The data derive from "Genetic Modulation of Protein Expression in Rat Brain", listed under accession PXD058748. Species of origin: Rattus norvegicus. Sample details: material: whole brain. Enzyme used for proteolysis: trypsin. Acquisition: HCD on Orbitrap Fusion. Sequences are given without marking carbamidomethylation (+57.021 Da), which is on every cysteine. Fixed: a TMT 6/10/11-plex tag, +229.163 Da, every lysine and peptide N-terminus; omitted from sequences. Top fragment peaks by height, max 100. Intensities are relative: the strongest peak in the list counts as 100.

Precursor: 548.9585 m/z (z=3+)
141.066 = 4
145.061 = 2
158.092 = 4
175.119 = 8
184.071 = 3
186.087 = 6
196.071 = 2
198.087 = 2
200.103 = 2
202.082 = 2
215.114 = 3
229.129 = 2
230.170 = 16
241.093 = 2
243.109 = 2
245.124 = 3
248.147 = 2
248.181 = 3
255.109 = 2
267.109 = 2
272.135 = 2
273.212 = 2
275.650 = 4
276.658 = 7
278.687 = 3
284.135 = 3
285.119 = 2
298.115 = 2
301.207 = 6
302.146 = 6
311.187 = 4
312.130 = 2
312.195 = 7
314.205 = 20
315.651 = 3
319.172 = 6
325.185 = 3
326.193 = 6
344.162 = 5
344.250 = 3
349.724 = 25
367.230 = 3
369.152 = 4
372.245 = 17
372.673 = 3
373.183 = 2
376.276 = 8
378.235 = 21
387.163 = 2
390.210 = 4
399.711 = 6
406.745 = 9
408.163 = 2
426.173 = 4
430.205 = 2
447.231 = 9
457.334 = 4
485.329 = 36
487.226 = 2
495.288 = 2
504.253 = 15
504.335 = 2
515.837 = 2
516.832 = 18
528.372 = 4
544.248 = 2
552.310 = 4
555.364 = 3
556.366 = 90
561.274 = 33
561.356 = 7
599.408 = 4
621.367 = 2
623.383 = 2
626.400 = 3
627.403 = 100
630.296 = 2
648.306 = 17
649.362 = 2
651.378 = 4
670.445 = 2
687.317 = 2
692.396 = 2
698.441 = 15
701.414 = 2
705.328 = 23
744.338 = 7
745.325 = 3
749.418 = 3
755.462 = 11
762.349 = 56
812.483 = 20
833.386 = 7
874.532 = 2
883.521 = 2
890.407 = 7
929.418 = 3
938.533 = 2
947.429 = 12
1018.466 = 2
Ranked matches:
#1 AALAAAGGAGGSGGGAGSR 0.99
Chemical formula: C63[13C]4H114N23[15N]O24 | Matched intensity: 73% | Bonds covered: 17 of 18 | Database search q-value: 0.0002 | From protein: Coiled-coil domain containing 85C (Ccdc85c, A0A8I5YBH3) | Residues: 160-178 | Organism: Rattus norvegicus | Measured neutral mass: 1643.854 Da
Fragment ions:
  175.119 y1 +R
  319.172 y3 +GS
  390.210 y4 +A
  447.231 y5 +G
  504.253 y6 +G
  561.274 y7 +G
  648.306 y8 +S
  705.328 y9 +G
  762.349 y10 +G
  833.386 y11 +A
  890.407 y12 +G
  947.429 y13 +G
  1018.466 y14 +A
  301.207 b1 +A
  372.245 b2 +A
  485.329 b3 +L
  556.366 b4 +A
  627.403 b5 +A
  698.441 b6 +A
  755.462 b7 +G
  812.483 b8 +G
  883.521 b9 +A
  158.092 y1-NH3
  245.124 y2-NH3
  302.146 y3-NH3
  373.183 y4-NH3
  430.205 y5-NH3
  215.114 y5-H2O(2+)
  487.226 y6-NH3
  544.248 y7-NH3
  272.135 y7-H2O(2+)
  630.296 y8-H2O
  315.651 y8-H2O(2+)
  687.317 y9-H2O
  344.162 y9-H2O(2+)
  744.338 y10-H2O
  745.325 y10-NH3
  372.673 y10-H2O(2+)
  929.418 y13-H2O
  273.212 a1
  344.250 a2
  457.334 a3
  528.372 a4
  599.408 a5
  670.445 a6
  145.061 int GS
  184.071 int GGS-H2O
  186.087 int AGG
  200.103 int AAG
  202.082 int GGS
  243.109 int GGAG
  230.170 cleaved tag